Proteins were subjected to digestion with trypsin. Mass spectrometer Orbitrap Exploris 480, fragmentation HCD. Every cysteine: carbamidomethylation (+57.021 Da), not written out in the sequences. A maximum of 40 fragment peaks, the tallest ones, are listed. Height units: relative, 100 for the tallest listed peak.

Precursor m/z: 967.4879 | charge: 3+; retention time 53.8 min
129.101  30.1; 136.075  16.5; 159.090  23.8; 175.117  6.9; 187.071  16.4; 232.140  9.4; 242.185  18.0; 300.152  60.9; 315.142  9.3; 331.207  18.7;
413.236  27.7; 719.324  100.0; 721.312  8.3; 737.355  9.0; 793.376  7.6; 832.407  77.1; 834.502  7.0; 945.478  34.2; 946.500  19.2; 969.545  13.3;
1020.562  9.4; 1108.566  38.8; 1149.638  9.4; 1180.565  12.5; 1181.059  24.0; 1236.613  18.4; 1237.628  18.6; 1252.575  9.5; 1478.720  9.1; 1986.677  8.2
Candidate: DALLKPPVWQEGGSWQYLLGTDDVGR, probability 90%
Formula: C132H198N34O40
Monoisotopic mass: 2899.4505 Da
Share of listed intensity explained: 80%
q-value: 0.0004
Neutral mass: 2899.442 Da
Fragment annotation: 136.075 -> immonium Y, 159.090 -> immonium W, 175.117 -> y1, 187.071 -> b2, 232.140 -> y2, 242.185 -> int(LK), 300.152 -> b3, 315.142 -> int(WQ), 331.207 -> y3, 413.236 -> b4, 719.324 -> y7, 737.355 -> int(PPVWQE), 832.407 -> y8, 834.502 -> b8, 945.478 -> y9, 1020.562 -> b9, 1108.566 -> y10, 1180.565 -> y21++, 1181.059 -> y21++ iso1, 1236.613 -> y11